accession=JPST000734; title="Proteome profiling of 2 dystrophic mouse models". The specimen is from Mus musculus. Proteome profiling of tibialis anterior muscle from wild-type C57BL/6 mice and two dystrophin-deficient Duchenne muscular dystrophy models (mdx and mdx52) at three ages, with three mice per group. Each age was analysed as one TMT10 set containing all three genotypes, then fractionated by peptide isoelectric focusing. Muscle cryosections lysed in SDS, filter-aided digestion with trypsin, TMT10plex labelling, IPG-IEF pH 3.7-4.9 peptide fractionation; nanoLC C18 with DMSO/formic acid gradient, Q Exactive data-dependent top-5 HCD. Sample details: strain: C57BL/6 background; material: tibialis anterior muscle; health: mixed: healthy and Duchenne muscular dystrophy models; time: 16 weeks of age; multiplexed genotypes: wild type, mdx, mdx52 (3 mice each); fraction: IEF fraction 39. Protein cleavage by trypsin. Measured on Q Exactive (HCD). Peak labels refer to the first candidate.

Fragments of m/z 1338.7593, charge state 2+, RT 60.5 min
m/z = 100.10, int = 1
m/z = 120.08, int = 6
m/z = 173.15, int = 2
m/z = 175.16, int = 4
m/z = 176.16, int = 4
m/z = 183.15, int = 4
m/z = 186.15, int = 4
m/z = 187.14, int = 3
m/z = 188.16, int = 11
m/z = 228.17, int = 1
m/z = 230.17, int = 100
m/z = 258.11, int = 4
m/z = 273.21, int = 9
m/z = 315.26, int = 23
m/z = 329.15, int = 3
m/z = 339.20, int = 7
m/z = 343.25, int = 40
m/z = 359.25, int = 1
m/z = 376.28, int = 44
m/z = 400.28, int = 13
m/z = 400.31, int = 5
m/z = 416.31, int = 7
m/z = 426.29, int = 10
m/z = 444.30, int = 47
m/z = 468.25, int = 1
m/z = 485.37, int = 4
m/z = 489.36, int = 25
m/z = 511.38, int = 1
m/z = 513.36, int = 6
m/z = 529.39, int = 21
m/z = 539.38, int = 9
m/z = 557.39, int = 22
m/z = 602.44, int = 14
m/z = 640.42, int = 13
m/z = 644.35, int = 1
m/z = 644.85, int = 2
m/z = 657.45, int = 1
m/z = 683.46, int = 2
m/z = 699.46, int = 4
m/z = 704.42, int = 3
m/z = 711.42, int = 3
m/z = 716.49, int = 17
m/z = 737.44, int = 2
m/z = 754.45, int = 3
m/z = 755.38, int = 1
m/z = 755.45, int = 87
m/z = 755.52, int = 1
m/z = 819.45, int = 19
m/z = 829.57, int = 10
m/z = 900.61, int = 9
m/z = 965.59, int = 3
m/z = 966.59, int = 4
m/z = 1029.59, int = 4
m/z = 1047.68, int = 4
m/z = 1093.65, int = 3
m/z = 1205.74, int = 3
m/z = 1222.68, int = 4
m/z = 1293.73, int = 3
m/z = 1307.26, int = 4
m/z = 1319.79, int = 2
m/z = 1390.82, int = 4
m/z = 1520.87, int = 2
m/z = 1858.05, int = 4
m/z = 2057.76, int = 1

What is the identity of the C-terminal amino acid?
Residue: lysine (K).

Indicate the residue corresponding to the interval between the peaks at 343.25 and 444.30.
Observed 101.05, residue mass 101.05, matched to threonine (T).

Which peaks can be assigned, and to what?
y1 +K[+229.1629]	376.28
y2 +L	489.36
y3 +L	602.44
y4 +N	716.49
y5 +L	829.57
y6 +A	900.61
y7 +F	1047.68
y9 +GT	1205.74
y10 +N	1319.79
y11 +A	1390.82
y15	1858.05
b1 +[+229.1629]-L	343.25
b2 +T	444.30
b3 +I	557.39
b4 +M[+15.9949]	704.42
b5 +D	819.45
b7 +PL	1029.59
y1-NH3	359.25
y4-NH3	699.46
b2-H2O	426.29
b3-H2O	539.38
b4-CH4SO	640.42
b5-CH4SO	755.45
b7-CH4SO	965.59
b8-CH4SO	1093.65
b9-CH4SO	1222.68
b10-CH4SO	1293.73
a1	315.26
a2	416.31
a3	529.39
internal QE	258.11
internal QEA	329.15
internal PLQ	339.20
internal PLQE	468.25
F immonium	120.08
intact tag	230.17

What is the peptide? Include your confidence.
[+229.1629]-LTIM[+15.9949]DPLQEANGTFALNLLK[+229.1629]
Est. probability: 0.99
Competing matches: none

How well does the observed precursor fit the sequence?
Compared with the calculated m/z (1338.7560), the error amounts to +2.5 ppm.

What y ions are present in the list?
y1, y2, y3, y4, y5, y6, y7, y9, y10, y11 and y15.

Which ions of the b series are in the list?
b1, b2, b3, b4, b5 and b7.

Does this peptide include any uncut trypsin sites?
No, none.